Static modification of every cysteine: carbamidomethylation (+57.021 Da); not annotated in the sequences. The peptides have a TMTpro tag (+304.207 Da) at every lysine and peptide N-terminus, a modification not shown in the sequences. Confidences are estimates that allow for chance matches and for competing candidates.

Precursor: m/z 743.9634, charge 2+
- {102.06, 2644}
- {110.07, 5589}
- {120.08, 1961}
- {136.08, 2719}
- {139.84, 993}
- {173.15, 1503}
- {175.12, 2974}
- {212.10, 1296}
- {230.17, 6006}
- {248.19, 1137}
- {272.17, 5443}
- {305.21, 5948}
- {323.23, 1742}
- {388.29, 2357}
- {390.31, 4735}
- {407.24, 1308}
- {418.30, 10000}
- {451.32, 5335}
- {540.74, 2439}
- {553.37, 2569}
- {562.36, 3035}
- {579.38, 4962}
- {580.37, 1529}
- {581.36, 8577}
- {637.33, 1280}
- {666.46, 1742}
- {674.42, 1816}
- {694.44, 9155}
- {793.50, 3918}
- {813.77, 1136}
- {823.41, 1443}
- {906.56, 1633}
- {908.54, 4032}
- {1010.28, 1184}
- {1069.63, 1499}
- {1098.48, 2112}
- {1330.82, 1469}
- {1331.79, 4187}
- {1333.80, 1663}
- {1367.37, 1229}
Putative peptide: LYLVDQK - very strong, 98%
Modified residues: only the fixed ones | Monoisotopic mass: 1485.9052 Da | Share of listed intensity explained: 45% | Bond coverage: 4 of 6 | From protein: Ectoderm-neural cortex protein 1 (Enc1, O35709) | Position in protein: 310-316 | Residues the ladder does not order: L3-D5
Explained peaks: 418.30 [b1], 581.36 [b2], 305.21 [intact tag], 451.32 [y1], 579.38 [y2], 390.31 [a1], 908.54 [b5], 562.36 [y2-NH3], 136.08 [imm. Y], 553.37 [a2], 666.46 [a3], 906.56 [y5], 1069.63 [y6]

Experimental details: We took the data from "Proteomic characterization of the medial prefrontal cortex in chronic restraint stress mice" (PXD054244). The sample was taken from Mus musculus. Experimental condition: material: medial prefrontal cortex. Protease for the digest: trypsin. The experiment used Orbitrap Fusion Lumos as its mass spectrometer.